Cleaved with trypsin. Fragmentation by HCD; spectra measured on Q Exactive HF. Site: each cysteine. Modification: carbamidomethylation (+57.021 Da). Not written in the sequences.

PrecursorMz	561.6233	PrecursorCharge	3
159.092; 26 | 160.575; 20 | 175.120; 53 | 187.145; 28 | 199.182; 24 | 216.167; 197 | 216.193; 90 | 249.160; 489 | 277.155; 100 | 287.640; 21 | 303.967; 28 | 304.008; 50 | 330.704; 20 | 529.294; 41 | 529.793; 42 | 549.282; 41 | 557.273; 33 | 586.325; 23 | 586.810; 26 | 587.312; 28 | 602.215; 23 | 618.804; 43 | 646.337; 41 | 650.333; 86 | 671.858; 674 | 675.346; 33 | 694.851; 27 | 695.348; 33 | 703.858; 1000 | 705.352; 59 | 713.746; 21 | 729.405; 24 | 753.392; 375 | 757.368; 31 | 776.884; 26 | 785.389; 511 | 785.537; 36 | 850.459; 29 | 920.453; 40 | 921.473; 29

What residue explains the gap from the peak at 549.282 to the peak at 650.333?
That is a gap of 101.051, so it matches threonine (T) (residue mass 101.048).

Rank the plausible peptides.
IYGIDRDSITQM(ox)VR, probability 99%

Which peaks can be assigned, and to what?
175.120 [y1+], 549.282 [y4+], 650.333 [y5+], 618.804 [y10++], 675.346 [y11++], 703.858 [y12++], 785.389 [y13++], 277.155 [b2+], 920.453 [b8+], 671.858 [y12-CH4SO++], 694.851 [y12-H2O++], 695.348 [y12-NH3++], 753.392 [y13-CH4SO++], 776.884 [y13-NH3++], 249.160 [a2+]

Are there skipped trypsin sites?
Yes, 1; the enzyme did not cut after R6.